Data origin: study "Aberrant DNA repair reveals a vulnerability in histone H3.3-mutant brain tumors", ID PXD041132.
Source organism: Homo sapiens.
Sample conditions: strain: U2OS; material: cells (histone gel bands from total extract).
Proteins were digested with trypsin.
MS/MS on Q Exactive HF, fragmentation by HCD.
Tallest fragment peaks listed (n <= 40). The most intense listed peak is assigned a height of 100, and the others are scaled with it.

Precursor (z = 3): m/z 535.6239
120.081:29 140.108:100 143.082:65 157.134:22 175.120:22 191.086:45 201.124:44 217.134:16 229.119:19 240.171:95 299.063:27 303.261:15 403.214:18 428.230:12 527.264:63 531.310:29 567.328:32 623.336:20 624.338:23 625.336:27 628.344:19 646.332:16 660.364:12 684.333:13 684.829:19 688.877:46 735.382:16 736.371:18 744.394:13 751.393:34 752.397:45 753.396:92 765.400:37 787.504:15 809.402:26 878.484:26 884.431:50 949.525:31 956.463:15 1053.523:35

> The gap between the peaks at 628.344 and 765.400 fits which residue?
The gap is 137.056, which matches histidine (H), residue mass 137.059.

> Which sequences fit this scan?
VEGWK(prop)ALHELNPR
P(correct): 90%
Competing matches: n/a

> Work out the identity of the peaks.
175.120,y1
201.124,a2
229.119,b2
428.230,internal GWK(prop)
567.328,y9^2
628.344,y5
660.364,y10^2
688.877,y11^2
744.394,y12-H2O^2
753.396,y12^2
765.400,y6
878.484,y7
949.525,y8

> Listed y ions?
y1, y5, y6, y7, y8, y9, y10, y11 and y12.

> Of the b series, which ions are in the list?
b2.

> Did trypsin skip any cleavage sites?
It has none.

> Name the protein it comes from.
Queuosine 5'-phosphate N-glycosylase/hydrolase (QNG1, Q5T6V5), residues 46 to 58.